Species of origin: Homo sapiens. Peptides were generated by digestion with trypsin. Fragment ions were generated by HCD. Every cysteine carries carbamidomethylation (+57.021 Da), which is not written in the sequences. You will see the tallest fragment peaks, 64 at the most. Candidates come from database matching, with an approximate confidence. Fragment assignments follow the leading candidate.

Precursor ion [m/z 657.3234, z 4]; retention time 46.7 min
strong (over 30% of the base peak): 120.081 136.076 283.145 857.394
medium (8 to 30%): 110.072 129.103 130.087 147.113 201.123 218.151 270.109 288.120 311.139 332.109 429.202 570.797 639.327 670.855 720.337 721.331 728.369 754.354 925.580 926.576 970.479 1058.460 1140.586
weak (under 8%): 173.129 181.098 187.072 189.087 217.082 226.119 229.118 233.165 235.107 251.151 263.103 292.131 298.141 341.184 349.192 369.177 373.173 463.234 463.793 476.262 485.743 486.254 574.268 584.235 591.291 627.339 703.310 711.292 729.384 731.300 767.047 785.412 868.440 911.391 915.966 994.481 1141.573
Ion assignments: 110.07 -> imm. H, 120.08 -> imm. F, 129.10 -> y1-H2O, 130.09 -> y1-NH3, 136.08 -> imm. Y, 147.11 -> y1, 201.12 -> y2-NH3, 218.15 -> y2, 229.12 -> internal ID, 235.11 -> internal DF-CO, 251.15 -> internal LH, 263.10 -> internal DF, 283.15 -> a2, 292.13 -> internal YQ, 311.14 -> b2, 349.19 -> y3, 373.17 -> internal DSLG, 429.20 -> y7^2, 463.23 -> y4, 485.74 -> y8^2, 570.80 -> y10^2, 574.27 -> y5-NH3, 591.29 -> y5, 627.34 -> y11^2, 670.86 -> y12^2, 703.31 -> y6-NH3, 720.34 -> y6, 728.37 -> y13^2, 857.39 -> y7, 911.39 -> b7, 915.97 -> y16^2, 970.48 -> y8, 1058.46 -> b8, 1140.59 -> y10
Leading candidate: FYQN[Deamidated]NKDFIDSLGLLHEQNMAK
Match confidence: low, 40%
Next best: FYQNN[Deamidated]KDFIDSLGLLHEQNMAK [very low, 35%]; FYQ[Deamidated]NNKDFIDSLGLLHEQNMAK [very low, 20%]
These differ only in where the modification sits.
From protein: Eukaryotic translation initiation factor 3 subunit M (EIF3M, Q7L2H7) | Residues: 255-276 | Taxon: Homo sapiens | Measured neutral mass: 2625.264 Da